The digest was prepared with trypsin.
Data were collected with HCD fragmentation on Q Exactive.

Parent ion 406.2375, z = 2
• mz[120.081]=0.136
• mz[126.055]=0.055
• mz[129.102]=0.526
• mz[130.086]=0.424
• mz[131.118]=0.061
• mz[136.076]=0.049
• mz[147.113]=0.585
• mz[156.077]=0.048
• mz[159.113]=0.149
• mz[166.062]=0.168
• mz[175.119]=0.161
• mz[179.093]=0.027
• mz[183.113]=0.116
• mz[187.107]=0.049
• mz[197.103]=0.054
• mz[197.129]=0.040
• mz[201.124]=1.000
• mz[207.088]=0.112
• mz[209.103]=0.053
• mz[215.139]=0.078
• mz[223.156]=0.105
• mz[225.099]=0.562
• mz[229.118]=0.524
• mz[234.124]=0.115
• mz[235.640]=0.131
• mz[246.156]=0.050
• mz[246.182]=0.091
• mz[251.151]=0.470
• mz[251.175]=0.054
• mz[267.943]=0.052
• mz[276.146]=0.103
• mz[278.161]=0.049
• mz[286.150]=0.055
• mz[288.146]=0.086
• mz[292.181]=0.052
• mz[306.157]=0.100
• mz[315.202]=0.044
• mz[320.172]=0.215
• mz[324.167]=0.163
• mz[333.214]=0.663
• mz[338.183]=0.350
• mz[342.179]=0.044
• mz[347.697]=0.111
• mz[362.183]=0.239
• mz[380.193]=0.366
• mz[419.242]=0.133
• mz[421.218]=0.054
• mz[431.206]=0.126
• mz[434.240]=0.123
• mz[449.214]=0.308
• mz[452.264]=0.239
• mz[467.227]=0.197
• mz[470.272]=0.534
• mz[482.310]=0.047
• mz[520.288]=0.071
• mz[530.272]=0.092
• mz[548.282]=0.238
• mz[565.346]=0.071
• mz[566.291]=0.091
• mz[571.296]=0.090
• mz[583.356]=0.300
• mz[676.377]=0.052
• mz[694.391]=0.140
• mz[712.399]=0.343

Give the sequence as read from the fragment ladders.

The precursor's neutral mass is 810.460 Da, given m/z 406.2375 and charge 2+.

Series: y; read from: C-terminus; start: water plus a proton (19.018):
y1 147.113: +128.095 = K
y2 246.182: +99.069 = V
y3 333.214: +87.032 = S
y4 470.272: +137.058 = H
y5 583.356: +113.084 = L/I
y6 712.399: +129.043 = E
From: last y ion; to: whole peptide (MH+); difference: 99.07 = V

b ladder from the N-terminus, baseline proton = 1.007:
b2 229.118: +228.111 = maybe D + L/I, or E + V, or M + P; order not shown
b? 566.291: +337.173 = an unresolved gap
From the last b ion up to MH+ less water: 227.17 = maybe K + V; order not shown

The peptide in the match is VEIHSVK, at 810.460 Da by calculation. Telling L from I takes more than these masses.

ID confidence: 0.99
What each peak is: 129.102 y1-H2O | 130.086 y1-NH3 | 147.113 y1 | 159.113 internal SV-CO | 187.107 internal SV | 197.103 internal HS-CO | 201.124 a2 | 207.088 internal HS-H2O | 223.156 internal IH-CO | 225.099 internal HS | 229.118 b2 | 235.640 y4++ | 246.182 y2 | 251.151 internal IH | 292.181 y5++ | 306.157 internal HSV-H2O | 315.202 y3-H2O | 320.172 internal IHS-H2O | 324.167 internal HSV | 333.214 y3 | 338.183 internal IHS | 347.697 y6-H2O++ | 362.183 internal EIH-H2O | 380.193 internal EIH | 452.264 y4-H2O | 467.227 internal EIHS | 470.272 y4 | 548.282 b5-H2O | 565.346 y5-H2O | 566.291 b5 | 583.356 y5 | 694.391 y6-H2O | 712.399 y6